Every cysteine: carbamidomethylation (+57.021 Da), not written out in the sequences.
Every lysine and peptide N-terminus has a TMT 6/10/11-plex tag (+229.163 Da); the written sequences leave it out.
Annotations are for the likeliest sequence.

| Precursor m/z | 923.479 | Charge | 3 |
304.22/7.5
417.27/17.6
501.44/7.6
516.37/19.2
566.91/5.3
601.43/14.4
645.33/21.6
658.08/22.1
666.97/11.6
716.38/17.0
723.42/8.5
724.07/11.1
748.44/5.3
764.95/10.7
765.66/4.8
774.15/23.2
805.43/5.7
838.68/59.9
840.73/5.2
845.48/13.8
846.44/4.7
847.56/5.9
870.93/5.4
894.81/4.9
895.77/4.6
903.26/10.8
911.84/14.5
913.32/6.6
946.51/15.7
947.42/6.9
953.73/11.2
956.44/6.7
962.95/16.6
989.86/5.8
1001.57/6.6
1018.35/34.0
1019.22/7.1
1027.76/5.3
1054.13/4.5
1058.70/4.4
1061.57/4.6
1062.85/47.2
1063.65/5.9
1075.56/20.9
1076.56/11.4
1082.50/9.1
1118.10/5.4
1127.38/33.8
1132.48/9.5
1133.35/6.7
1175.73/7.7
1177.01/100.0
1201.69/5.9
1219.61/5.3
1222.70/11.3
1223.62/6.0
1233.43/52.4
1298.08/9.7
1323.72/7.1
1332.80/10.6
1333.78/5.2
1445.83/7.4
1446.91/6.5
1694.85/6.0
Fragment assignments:
b19++ 1177.01
b13-H2O++ 838.68
b20++ 1233.43
b17++ 1062.85
b16-H2O++ 1018.35
b18++ 1127.38
b12++ 774.15
y5 645.33
y9 1075.56
y4 516.37
y3 417.27
y6 716.38
b15++ 962.95
y8 946.51
b14++ 911.84
b3 601.43
y7 845.48
b10++ 666.97
y9 isotope 1076.56
y10 1222.70
b15-H2O++ 953.73
b14-H2O++ 903.26
b12-H2O++ 764.95
b10 1332.80
b21++ 1298.08
b11++ 723.42
y2 304.22
b11 1445.83
y11 1323.72
y8 isotope 947.42
b7 1001.57
b11 isotope 1446.91
y10 isotope 1223.62
b13++ 847.56
b9-H2O 1201.69
b5 805.43
b18-H2O++ 1118.10
b9 1219.61
b4 748.44
b10 isotope 1333.78
y7 isotope 846.44
Best match: EEIFGPVMSILTFETEAEVLER [0.99]
Chemical formula: C122[13C]4H199N26[15N]O40S
Matched intensity: 82%
Bonds covered: 17 of 21
Precursor neutral mass: 2767.415 Da
Order taken from the database: E1-I3, P6-V7, M8-S9

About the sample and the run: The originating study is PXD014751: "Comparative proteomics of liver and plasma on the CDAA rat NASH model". The sample analysed here came from Rattus norvegicus. Sample conditions: strain: Han Wistar (RjHan:WI); time: 12 weeks on diet; diet: CDAA and CSAA animals mixed in one TMT plex. Proteolysis: trypsin. How were the spectra acquired? On Orbitrap Fusion Lumos, using CID. Fragments were measured at unit resolution, so match them within 0.5 m/z.